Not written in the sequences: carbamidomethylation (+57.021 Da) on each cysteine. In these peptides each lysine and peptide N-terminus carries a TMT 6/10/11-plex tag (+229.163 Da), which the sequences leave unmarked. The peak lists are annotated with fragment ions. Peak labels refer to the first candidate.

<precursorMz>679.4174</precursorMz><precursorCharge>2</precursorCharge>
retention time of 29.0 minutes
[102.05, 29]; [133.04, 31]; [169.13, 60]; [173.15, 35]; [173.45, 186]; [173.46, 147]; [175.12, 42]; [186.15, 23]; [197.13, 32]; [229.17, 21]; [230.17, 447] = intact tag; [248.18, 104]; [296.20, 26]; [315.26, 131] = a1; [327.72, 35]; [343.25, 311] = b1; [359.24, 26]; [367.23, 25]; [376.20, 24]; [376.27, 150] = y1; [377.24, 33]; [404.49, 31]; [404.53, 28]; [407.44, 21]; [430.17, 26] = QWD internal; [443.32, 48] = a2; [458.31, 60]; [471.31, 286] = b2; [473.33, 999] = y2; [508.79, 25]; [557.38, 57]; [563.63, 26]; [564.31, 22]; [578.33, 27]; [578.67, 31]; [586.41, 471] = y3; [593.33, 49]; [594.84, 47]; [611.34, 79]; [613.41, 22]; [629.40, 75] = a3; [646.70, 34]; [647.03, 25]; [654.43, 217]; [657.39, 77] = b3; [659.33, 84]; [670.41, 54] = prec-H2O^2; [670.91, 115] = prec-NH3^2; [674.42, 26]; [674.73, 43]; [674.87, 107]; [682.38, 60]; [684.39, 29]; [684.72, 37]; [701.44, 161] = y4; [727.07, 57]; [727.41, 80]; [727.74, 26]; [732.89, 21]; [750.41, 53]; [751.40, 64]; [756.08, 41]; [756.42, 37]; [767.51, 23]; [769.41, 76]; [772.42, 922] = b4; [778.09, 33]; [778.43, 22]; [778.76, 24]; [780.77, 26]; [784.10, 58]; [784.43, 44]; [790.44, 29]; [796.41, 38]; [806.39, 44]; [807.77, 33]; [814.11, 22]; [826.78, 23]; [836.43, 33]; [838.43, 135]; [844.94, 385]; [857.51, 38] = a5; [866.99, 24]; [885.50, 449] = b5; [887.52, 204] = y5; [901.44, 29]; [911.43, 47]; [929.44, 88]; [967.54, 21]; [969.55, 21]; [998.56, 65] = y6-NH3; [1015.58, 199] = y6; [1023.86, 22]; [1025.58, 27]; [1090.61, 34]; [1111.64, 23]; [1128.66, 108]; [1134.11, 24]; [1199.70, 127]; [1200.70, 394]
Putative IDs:
1) LQWDIPK [firm]
Mods: only the fixed ones
Elemental formula: C59[13C]8H106N12[15N]2O15
Monoisotopic mass: 1356.8171 Da
Precursor mass error: +2.3 ppm
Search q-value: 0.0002
Probable co-eluting peptide: FFSASCVPGADKGQFPNLCR, 4+, precursor 679.85. Ions: y1 175.12, b3 611.34, y5 659.33, b4 682.38, b5 769.41, y6 806.39, b6 929.44

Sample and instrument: Species of origin: Homo sapiens. Sample details: material: sperm from semen; clinical group: normal. Proteolysis was carried out with trypsin. Fragment spectra were generated by HCD and measured on Orbitrap Fusion.